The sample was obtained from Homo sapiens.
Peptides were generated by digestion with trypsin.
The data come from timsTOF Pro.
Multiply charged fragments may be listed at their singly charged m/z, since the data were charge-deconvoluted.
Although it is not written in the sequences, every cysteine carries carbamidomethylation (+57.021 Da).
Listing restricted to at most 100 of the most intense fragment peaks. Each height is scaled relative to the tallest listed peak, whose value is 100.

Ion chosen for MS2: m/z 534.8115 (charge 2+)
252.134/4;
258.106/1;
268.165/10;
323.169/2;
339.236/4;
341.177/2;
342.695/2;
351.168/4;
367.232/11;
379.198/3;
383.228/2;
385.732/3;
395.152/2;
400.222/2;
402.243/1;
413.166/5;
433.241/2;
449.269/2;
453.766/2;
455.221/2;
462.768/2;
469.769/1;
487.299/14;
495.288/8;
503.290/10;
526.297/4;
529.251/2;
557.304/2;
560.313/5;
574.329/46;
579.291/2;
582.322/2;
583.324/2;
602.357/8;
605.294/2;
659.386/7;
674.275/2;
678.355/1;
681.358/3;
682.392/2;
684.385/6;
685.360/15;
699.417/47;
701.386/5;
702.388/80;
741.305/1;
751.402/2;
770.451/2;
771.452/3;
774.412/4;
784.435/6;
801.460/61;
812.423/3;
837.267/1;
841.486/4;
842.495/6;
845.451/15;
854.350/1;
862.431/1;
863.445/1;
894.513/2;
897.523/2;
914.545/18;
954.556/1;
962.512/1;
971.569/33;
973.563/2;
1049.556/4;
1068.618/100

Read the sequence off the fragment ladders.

The precursor at m/z 534.8115 with charge 2+ has a neutral mass of 1067.608 Da.

Here is the y series, read from the C-terminus and starting from water plus a proton (19.018):
y 487.299: +468.281 = an unread stretch
y 574.329: +87.030 = S
y 702.388: +128.059 = Q
y 801.460: +99.072 = V
y 914.545: +113.085 = L/I
y 971.569: +57.024 = G
How far from the last y ion to MH+? 97.05 = P

For the b series, read from the N-terminus and start from a proton (1.007):
b 268.165: +267.158 = an unread stretch
b 367.232: +99.067 = V
b 495.288: +128.056 = Q
b 582.322: +87.034 = S
b 894.513: +312.191 = tentatively R + R
Final b -> MH+ less water: 156.09 = R

These singly charged ions give only part of the sequence: PGLVQS<gap 312.191>R. Any L could be I.

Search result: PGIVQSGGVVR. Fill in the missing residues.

312.191 = GGVV (calculated 312.180)
Whole peptide: calculated 1067.609 Da, measured 1067.608.

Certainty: 99%
Explained peaks:
- b3, 268.165
- a4, 339.236
- y7-18^2, 342.695
- b4, 367.232
- y9-17^2, 449.269
- y5, 487.299
- b5, 495.288
- parent-17^2, 526.297
- y6-17, 557.304
- y6, 574.329
- b6, 582.322
- b8-18, 678.355
- y7-18, 684.385
- y7-17, 685.360
- y7, 702.388
- y8-17, 784.435
- y8, 801.460
- b10, 894.513
- y9-17, 897.523
- y9, 914.545
- y10, 971.569
- parent, 1068.618